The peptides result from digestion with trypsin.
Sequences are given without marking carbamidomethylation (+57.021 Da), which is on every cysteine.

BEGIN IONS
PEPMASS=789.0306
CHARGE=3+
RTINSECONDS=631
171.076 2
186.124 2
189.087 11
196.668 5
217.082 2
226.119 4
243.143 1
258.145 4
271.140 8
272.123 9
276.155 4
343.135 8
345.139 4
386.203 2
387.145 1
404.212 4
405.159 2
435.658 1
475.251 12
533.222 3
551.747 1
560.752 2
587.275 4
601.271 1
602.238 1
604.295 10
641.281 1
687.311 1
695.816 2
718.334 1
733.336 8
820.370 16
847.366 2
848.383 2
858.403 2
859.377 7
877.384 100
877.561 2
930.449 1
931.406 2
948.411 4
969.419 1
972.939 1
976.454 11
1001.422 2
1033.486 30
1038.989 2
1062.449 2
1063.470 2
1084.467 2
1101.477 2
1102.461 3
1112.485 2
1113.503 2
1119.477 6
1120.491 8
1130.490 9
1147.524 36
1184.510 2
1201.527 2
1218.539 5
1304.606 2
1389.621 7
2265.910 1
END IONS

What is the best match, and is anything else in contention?
STTDQGKETNGVNGVGSEEAQEK
Estimated confidence: 0.99

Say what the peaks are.
b2-18 (171.08), int GK (186.12), b2 (189.09), int TD (217.08), y2-18 (258.15), int NGV (271.14), b3-18 (272.12), y2 (276.16), int TDQ (345.14), y3-18 (386.20), b4-18 (387.15), y3 (404.21), b4 (405.16), y4 (475.25), b5 (533.22), b11-17^2+ (551.75), y5-17 (587.28), b12-17^2+ (601.27), y5 (604.30), b7 (718.33), y6 (733.34), y7 (820.37), b8 (847.37), y8-18 (859.38), y8 (877.38), b9-17 (931.41), b9 (948.41), b20-17^2+ (972.94), y9 (976.45), y10 (1033.49), b10 (1062.45), b11-18 (1101.48), b11-17 (1102.46), b11 (1119.48), y11-17 (1130.49), y11 (1147.52), b12-17 (1201.53), b12 (1218.54), b14 (1389.62)

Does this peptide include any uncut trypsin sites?
Uncut after K7; total 1.

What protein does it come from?
EKC/KEOPS complex subunit BUD32 (SMACR_06510, A0A8S8ZGG4), residues 263 to 285.

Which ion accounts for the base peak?
Ion: y8. m/z: 877.384. Corresponds to the last 8 residues (GSEEAQEK), charge 1+.